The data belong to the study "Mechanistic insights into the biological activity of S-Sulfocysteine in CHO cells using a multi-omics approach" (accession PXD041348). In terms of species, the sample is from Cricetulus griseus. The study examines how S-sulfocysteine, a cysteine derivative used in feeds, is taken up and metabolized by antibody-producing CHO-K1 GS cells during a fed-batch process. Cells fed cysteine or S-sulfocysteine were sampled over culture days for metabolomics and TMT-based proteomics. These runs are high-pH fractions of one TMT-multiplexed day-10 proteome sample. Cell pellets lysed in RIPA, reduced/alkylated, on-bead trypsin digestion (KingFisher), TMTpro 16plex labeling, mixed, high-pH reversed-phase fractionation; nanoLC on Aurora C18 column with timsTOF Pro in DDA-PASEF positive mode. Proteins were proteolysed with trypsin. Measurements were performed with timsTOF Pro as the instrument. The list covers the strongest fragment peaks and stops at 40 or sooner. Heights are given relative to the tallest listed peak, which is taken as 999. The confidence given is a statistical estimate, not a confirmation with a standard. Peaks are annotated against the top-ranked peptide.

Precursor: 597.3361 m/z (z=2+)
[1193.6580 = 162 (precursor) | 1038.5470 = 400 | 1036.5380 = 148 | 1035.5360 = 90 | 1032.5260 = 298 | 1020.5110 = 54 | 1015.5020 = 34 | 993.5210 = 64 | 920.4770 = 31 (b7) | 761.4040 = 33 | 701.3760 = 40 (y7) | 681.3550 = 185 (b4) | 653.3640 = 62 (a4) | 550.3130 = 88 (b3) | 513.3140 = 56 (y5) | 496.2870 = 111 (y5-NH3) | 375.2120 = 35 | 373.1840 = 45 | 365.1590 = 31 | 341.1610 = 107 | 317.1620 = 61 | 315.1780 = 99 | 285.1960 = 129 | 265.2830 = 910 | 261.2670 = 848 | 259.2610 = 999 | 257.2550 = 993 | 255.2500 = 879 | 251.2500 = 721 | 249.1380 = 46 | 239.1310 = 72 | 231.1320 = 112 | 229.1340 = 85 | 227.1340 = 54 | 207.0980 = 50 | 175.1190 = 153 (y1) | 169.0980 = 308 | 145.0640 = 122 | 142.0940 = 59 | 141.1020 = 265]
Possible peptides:
* (tmtpro)-STGMPAAVR (strong)
Modified residues: a TMTpro tag on the N-terminus
Share of listed intensity explained: 10%
Cleavages seen: 5 of 8
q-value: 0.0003
Measured neutral mass: 1192.658 Da
Order not fixed by the main ion series: S1-T2, P5-A7